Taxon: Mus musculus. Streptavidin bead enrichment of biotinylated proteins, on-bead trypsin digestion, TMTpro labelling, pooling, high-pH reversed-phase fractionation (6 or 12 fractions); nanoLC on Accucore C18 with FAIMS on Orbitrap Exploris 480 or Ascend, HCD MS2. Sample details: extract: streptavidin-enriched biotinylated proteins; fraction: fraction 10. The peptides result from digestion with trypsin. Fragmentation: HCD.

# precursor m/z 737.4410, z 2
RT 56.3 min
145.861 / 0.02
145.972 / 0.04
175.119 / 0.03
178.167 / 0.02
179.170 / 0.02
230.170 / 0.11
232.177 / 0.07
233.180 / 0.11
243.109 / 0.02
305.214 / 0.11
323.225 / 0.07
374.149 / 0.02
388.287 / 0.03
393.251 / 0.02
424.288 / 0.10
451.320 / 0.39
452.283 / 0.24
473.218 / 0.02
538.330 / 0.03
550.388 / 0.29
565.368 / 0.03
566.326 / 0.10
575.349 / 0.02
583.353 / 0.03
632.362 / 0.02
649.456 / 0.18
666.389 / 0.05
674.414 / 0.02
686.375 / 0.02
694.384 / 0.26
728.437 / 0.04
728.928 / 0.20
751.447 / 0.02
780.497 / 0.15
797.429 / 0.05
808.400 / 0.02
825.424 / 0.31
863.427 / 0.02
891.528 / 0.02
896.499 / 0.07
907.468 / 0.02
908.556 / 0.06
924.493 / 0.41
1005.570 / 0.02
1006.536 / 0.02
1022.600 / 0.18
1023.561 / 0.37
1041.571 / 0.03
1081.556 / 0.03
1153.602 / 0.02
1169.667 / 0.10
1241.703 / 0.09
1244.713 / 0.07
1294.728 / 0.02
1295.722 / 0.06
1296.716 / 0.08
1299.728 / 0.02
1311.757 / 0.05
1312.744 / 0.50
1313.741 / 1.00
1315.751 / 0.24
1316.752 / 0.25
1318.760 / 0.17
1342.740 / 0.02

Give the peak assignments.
{"y1 +K(tmtpro)": 451.320, "y2 +V": 550.388, "y3 +V": 649.456, "y4 +M": 780.497, "y5 +Q": 908.556, "y6 +N": 1022.600, "b1 +(tmtpro)-F": 452.283, "b2 +N": 566.326, "b3 +Q": 694.384, "b4 +M": 825.424, "b5 +V": 924.493, "b6 +V": 1023.561, "y5-NH3": 891.528, "b4-NH3": 808.400, "b5-NH3": 907.468, "b6-NH3": 1006.536, "a1": 424.288, "a2": 538.330, "a3": 666.389, "a4": 797.429, "a5": 896.499, "precursor-H2O++": 728.437, "precursor-NH3++": 728.928, "int NQ": 243.109, "int NQM": 374.149, "int NQMV": 473.218, "tag ion": 305.214}

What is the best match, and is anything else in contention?
(tmtpro)-FNQMVVK(tmtpro)
Estimated probability: 0.99

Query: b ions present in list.
b1, b2, b3, b4, b5 and b6.

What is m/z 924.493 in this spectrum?
The ion b5 accounts for m/z 924.493: the first 5 residues (FNQMV), charge 1+.